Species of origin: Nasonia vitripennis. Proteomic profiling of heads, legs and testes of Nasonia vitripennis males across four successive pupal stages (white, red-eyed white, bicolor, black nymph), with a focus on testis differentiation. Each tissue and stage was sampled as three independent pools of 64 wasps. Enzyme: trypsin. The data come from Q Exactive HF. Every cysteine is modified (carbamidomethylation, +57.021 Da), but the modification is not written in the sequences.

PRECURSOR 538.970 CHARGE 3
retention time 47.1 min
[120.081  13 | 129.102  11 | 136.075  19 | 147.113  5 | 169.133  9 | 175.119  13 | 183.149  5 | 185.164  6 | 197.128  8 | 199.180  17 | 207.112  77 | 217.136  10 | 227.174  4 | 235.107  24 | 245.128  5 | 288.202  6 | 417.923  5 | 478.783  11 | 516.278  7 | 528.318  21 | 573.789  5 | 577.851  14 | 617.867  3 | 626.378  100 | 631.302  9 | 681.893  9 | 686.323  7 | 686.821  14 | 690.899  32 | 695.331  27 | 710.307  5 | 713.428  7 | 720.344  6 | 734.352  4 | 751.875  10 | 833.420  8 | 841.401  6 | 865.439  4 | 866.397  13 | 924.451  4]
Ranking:
#1 SFEPVVSRPLTVQR [99%]
Monoisotopic mass: 1613.8889 Da
Intensity explained: 61%
From protein: Fatty acyl-CoA reductase (A0A7M7GD27)
Location: 420-433
Organism: Nasonia vitripennis
Precursor neutral mass: 1613.888 Da
Residues whose order the peaks leave open: S1-F2, S7-R8, P9-Q13
Labelled peaks:
[120.081  13 F immonium | 129.102  11 n/a | 136.075  19 n/a | 147.113  5 n/a | 169.133  9 internal PV-CO | 175.119  13 y1 | 183.149  5 n/a | 185.164  6 n/a | 197.128  8 internal PV | 199.180  17 n/a | 207.112  77 a2 | 217.136  10 n/a | 227.174  4 n/a | 235.107  24 b2 | 245.128  5 n/a | 288.202  6 n/a | 417.923  5 y11+++ | 478.783  11 y8++ | 516.278  7 n/a | 528.318  21 y9++ | 573.789  5 n/a | 577.851  14 y10++ | 617.867  3 y11-NH3++ | 626.378  100 y11++ | 631.302  9 n/a | 681.893  9 y12-H2O++ | 686.323  7 n/a | 686.821  14 n/a | 690.899  32 y12++ | 695.331  27 n/a | 710.307  5 n/a | 713.428  7 y6 | 720.344  6 n/a | 734.352  4 n/a | 751.875  10 n/a | 833.420  8 n/a | 841.401  6 n/a | 865.439  4 n/a | 866.397  13 n/a | 924.451  4 n/a]